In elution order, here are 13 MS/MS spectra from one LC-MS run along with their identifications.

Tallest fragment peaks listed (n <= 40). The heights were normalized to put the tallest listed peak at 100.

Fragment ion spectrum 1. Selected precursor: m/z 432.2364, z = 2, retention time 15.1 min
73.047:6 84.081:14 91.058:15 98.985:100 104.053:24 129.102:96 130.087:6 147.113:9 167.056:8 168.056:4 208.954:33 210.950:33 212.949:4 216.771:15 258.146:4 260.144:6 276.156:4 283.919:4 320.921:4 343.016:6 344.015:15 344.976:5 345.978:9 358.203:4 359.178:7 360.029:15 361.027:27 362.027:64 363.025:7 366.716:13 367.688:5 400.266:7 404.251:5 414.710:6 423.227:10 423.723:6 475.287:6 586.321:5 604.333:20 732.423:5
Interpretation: MKEAKEK [99%]
PTMs: none | Monoisotopic mass: 862.4582 Da | Precursor error: +0.0 ppm | Matched intensity: 37% | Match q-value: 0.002
Identified fragments: 84.081 (immonium K-NH3), 104.053 (immonium M), 129.102 (y1-H2O), 130.087 (y1-NH3), 147.113 (y1), 258.146 (y2-H2O), 260.144 (b2), 276.156 (y2), 358.203 (y6-NH3++), 366.716 (y6++), 404.251 (y3), 423.227 (p-H2O++), 423.723 (p-NH3++), 475.287 (y4), 586.321 (y5-H2O), 604.333 (y5), 732.423 (y6)

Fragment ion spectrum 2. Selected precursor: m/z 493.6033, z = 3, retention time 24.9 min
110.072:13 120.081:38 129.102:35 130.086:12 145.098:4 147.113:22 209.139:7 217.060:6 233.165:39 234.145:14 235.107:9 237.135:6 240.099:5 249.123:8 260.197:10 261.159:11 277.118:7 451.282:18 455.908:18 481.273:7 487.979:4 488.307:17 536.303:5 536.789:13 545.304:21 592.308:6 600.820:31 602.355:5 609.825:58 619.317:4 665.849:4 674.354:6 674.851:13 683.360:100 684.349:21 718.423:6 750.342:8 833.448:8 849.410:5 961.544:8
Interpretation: IFEQKDRLSQSK [99%]
PTMs: none | Monoisotopic mass: 1477.7889 Da | Precursor error: -0.6 ppm | Matched intensity: 76% | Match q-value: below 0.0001
Identified fragments: 120.081 (immonium F), 129.102 (y1-H2O), 130.086 (y1-NH3), 147.113 (y1), 233.165 (a2), 234.145 (y2), 249.123 (int. FE-CO), 261.159 (b2), 277.118 (int. FE), 455.908 (y11+++), 481.273 (y8++), 536.303 (y9-H2O++), 536.789 (y9-NH3++), 545.304 (y9++), 600.820 (y10-H2O++), 609.825 (y10++), 674.354 (y11-H2O++), 674.851 (y11-NH3++), 683.360 (y11++), 718.423 (y6), 833.448 (y7), 961.544 (y8)

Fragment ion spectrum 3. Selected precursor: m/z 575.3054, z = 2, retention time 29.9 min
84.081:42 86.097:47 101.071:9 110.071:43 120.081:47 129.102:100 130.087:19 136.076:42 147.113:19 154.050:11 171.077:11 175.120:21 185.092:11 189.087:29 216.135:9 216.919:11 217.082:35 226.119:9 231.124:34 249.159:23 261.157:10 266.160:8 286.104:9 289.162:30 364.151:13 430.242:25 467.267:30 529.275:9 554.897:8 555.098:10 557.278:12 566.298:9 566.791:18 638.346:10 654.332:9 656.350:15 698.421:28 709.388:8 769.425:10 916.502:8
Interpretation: SEFLVRENR [99%]
PTMs: none | Monoisotopic mass: 1148.5938 Da | Precursor error: +2.1 ppm | Matched intensity: 38% | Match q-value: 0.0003
Identified fragments: 86.097 (immonium L/I), 120.081 (immonium F), 175.120 (y1), 189.087 (a2), 217.082 (b2), 289.162 (y2), 364.151 (b3), 467.267 (y7++), 557.278 (y4-NH3), 566.298 (p-H2O++), 566.791 (p-NH3++), 656.350 (y5-NH3), 769.425 (y6-NH3), 916.502 (y7-NH3)

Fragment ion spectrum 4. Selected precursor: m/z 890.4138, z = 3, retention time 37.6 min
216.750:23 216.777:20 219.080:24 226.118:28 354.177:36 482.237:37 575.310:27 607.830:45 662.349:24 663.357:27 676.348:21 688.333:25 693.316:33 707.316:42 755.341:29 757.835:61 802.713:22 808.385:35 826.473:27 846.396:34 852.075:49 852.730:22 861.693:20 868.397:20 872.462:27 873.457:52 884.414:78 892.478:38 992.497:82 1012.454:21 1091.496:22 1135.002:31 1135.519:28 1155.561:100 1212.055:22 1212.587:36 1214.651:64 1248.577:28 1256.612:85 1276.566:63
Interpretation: DMPTGRQPETYHTYTTNTPTTTR [90%]
PTMs: none | Monoisotopic mass: 2668.2187 Da | Precursor error: +0.3 ppm | Matched intensity: 51% | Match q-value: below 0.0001
Identified fragments: 219.080 (a2), 226.118 (int. QP), 575.310 (y5), 688.333 (y12-H2O++), 707.316 (b12++), 757.835 (b13++), 808.385 (y21+++), 852.075 (y22+++), 873.457 (y8-H2O), 884.414 (p-H2O+++), 992.497 (y9), 1012.454 (b9), 1155.561 (y10), 1256.612 (y11), 1276.566 (b11)

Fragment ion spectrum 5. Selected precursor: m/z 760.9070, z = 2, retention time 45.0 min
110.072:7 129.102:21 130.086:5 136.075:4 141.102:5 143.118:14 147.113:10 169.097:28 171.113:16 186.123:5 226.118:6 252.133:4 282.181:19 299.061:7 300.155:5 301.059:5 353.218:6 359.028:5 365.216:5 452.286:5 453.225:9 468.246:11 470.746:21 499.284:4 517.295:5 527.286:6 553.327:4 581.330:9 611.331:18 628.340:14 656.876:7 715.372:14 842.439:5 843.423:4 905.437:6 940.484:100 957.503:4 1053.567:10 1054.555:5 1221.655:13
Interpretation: AVEPALPQSPAGGAGAK [99%]
PTMs: none | Monoisotopic mass: 1519.7995 Da | Precursor error: -0.0 ppm | Matched intensity: 77% | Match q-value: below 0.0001
Identified fragments: 129.102 (y1-H2O), 130.086 (y1-NH3), 141.102 (int. PA-CO), 143.118 (a2), 147.113 (y1), 169.097 (int. PA), 171.113 (b2), 226.118 (int. PQ), 282.181 (int. PAL), 300.155 (b3), 468.246 (b5), 470.746 (y11++), 527.286 (y12++), 581.330 (b6), 611.331 (y14++), 628.340 (y8), 715.372 (y9), 843.423 (y10), 940.484 (y11), 1053.567 (y12), 1221.655 (y14)

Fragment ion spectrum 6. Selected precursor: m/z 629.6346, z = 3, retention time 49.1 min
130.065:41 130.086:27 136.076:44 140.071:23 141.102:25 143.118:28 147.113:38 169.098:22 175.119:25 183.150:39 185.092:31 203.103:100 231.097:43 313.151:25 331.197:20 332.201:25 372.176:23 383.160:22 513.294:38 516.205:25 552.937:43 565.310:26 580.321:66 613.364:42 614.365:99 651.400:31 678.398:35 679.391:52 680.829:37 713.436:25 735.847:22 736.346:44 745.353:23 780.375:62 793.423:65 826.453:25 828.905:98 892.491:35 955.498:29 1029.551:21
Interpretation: TEPAQSEDHVDIYNLR [99%]
PTMs: none | Monoisotopic mass: 1885.8806 Da | Precursor error: +0.7 ppm | Matched intensity: 48% | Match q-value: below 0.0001
Identified fragments: 136.076 (immonium Y), 141.102 (int. PA-CO), 169.098 (int. PA), 175.119 (y1), 203.103 (a2), 231.097 (b2), 552.937 (y14+++), 565.310 (y4), 678.398 (y5), 680.829 (y11++), 735.847 (y12-H2O++), 736.346 (y12-NH3++), 780.375 (y13++), 793.423 (y6), 828.905 (y14++), 892.491 (y7), 1029.551 (y8)

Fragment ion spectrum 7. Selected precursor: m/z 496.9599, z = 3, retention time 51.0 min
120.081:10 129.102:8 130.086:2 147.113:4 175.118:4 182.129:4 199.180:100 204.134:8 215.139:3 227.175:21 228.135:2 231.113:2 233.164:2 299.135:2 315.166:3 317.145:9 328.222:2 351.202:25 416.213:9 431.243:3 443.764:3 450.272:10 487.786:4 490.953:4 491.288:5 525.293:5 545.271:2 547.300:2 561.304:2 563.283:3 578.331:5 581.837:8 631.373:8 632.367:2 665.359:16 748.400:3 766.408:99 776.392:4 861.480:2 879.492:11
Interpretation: QVVLYSIRNQLR [90%]
PTMs: none | Monoisotopic mass: 1487.8572 Da | Precursor error: +0.4 ppm | Matched intensity: 9% | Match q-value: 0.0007
Identified fragments: 175.118 (y1), 228.135 (b2), 443.764 (y7++), 490.953 (p-H2O+++), 491.288 (p-NH3+++), 525.293 (y8++), 581.837 (y9++), 631.373 (y10++)
Further peaks fit a co-eluting peptide: LITSQVFGK [z=2] - 147.113 (y1), 204.134 (y2), 227.175 (b2), 328.222 (b3), 351.202 (y3), 450.272 (y4), 578.331 (y5), 665.359 (y6), 766.408 (y7), 879.492 (y8)

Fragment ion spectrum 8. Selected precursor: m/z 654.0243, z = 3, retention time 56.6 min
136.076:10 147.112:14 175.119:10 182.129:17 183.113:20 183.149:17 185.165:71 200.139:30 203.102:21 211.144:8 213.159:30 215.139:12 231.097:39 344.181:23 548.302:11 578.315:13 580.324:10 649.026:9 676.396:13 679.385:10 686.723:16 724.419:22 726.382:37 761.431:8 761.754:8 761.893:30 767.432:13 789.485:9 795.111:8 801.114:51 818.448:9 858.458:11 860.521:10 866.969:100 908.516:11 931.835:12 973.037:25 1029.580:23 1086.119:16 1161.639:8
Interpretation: QVPIAPLHLSLEDRSER [90%]
PTMs: none | Monoisotopic mass: 1959.0538 Da | Precursor error: -1.4 ppm | Matched intensity: 26% | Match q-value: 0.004
Identified fragments: 175.119 (y1), 200.139 (a2), 578.315 (y15+++), 726.382 (y12++), 818.448 (y14++), 858.458 (y15-NH3++), 866.969 (y15++)

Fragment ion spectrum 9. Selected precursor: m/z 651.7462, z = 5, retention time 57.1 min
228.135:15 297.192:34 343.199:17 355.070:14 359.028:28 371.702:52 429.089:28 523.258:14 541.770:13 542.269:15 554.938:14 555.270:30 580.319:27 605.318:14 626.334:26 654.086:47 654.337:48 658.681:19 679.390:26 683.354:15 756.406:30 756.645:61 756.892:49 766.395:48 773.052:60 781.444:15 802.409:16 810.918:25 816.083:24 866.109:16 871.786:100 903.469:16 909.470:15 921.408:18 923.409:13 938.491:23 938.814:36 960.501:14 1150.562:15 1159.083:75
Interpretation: TLQVSLPAKPANDNDEFEKQRTAAIAEVAK [90%]
PTMs: none | Monoisotopic mass: 3253.6943 Da | Precursor error: +0.1 ppm | Matched intensity: 33% | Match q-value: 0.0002
Identified fragments: 297.192 (int. PAK), 343.199 (b3), 773.052 (y21+++), 781.444 (y14++), 871.786 (y24+++), 903.469 (y16++), 909.470 (y25+++), 938.491 (y26+++), 960.501 (y17++), 1150.562 (y21-NH3++), 1159.083 (y21++)

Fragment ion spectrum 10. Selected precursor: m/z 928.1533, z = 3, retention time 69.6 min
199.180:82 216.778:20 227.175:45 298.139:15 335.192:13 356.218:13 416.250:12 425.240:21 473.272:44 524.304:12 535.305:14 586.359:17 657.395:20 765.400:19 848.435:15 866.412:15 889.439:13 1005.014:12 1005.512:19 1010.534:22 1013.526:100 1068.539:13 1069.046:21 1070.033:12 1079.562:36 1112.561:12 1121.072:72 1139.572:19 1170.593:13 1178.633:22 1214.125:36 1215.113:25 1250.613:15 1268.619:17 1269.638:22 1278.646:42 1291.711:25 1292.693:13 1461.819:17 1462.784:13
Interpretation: LIESVSQPSENHGILVSNITESLSTK [90%]
PTMs: none | Monoisotopic mass: 2781.4396 Da | Precursor error: -0.6 ppm | Matched intensity: 69% | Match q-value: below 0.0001
Identified fragments: 199.180 (a2), 227.175 (b2), 335.192 (y3), 356.218 (b3), 425.240 (b4-H2O), 524.304 (b5-H2O), 535.305 (y5), 765.400 (y7), 1005.014 (y19-NH3++), 1005.512 (y19-NH3++ iso1), 1013.526 (y19++), 1068.539 (y20-H2O++), 1069.046 (y20-NH3++), 1079.562 (y10), 1112.561 (y21-NH3++), 1121.072 (y21++), 1170.593 (y22++), 1178.633 (y11), 1214.125 (y23++), 1269.638 (y24-H2O++), 1278.646 (y24++), 1291.711 (y12), 1461.819 (y14)

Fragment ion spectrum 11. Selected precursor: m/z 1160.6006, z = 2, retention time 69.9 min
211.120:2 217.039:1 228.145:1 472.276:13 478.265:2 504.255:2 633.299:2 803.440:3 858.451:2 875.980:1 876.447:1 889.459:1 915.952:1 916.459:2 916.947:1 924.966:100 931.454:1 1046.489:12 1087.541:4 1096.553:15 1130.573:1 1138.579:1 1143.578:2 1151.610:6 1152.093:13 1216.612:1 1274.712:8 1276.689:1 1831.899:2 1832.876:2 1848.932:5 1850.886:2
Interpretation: ARFEELNADLFRGTLDPVEK [90%]
PTMs: none | Monoisotopic mass: 2319.1859 Da | Precursor error: +0.3 ppm | Matched intensity: 83% | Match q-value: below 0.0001
Identified fragments: 211.120 (b2-NH3), 228.145 (b2), 472.276 (y4), 504.255 (b4), 633.299 (b5), 858.451 (y8), 915.952 (b16-H2O++), 916.459 (b16-NH3++), 924.966 (b16++), 931.454 (b8), 1046.489 (b9), 1087.541 (b19++), 1151.610 (p-H2O++), 1152.093 (p-NH3++), 1274.712 (y11), 1831.899 (b16-NH3), 1848.932 (b16)

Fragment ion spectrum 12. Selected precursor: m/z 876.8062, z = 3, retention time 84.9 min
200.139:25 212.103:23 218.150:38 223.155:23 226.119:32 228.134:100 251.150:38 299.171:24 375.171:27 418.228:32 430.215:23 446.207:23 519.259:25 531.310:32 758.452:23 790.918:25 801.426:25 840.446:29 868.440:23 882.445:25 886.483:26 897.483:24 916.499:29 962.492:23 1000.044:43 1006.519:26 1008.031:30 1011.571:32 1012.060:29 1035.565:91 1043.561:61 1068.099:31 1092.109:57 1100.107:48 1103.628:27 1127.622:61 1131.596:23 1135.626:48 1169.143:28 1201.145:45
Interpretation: AGVM(ox)ALANLLQIQRHDDYLVMLK [85%]; or something unlisted [15%]
PTMs: oxidation on M4 | Monoisotopic mass: 2627.3927 Da | Precursor error: +1.5 ppm | Matched intensity: 39% | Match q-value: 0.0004
Identified fragments: 200.139 (a3), 228.134 (b3), 299.171 (int. LAN), 375.171 (b4), 446.207 (b5), 886.483 (y14++), 1000.044 (y16++), 1035.565 (y17++), 1092.109 (y18++), 1127.622 (y19++), 1169.143 (y20-CH4SO++), 1201.145 (y20++)

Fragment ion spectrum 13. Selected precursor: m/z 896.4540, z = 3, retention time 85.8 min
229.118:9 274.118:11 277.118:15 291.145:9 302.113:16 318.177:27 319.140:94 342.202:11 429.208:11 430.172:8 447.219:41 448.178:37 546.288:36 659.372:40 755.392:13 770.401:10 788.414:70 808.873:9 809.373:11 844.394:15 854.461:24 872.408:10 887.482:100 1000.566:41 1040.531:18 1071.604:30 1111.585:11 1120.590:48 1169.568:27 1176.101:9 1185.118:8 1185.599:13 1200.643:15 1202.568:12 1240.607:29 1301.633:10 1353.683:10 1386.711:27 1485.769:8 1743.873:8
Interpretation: NGFEPASLKEEVGEEAIVELVENGK [99%]
PTMs: none | Monoisotopic mass: 2686.3338 Da | Precursor error: +2.4 ppm | Matched intensity: 84% | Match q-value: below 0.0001
Identified fragments: 229.118 (int. EV), 277.118 (int. FE), 291.145 (a3), 302.113 (b3-NH3), 318.177 (y3), 319.140 (b3), 342.202 (int. IVE), 429.208 (y4-H2O), 430.172 (b4-H2O), 447.219 (y4), 448.178 (b4), 546.288 (y5), 659.372 (y6), 770.401 (y7-H2O), 788.414 (y7), 808.873 (b15++), 809.373 (b15++ iso1), 844.394 (b16++), 887.482 (y8), 1000.566 (y9), 1071.604 (y10), 1111.585 (y21-H2O++), 1120.590 (y21++), 1176.101 (y22-H2O++), 1185.599 (b22++), 1200.643 (y11), 1202.568 (b11), 1301.633 (b12), 1386.711 (y13), 1485.769 (y14), 1743.873 (y16)

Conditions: Sampled organism(s): Mus musculus. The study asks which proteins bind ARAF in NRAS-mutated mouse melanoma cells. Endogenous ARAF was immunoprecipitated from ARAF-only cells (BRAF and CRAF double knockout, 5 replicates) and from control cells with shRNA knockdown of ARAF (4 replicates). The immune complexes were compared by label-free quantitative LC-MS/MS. Sample details: strain: NRAS-mutated mouse melanoma cells; material: cultured melanoma cells; medium: HAM F-12 with 10% fetal bovine serum; extract: anti-ARAF immunoprecipitation, on-bead tryptic digest. Proteolysis was carried out with trypsin. How were the spectra acquired? On Q Exactive HF-X, using HCD.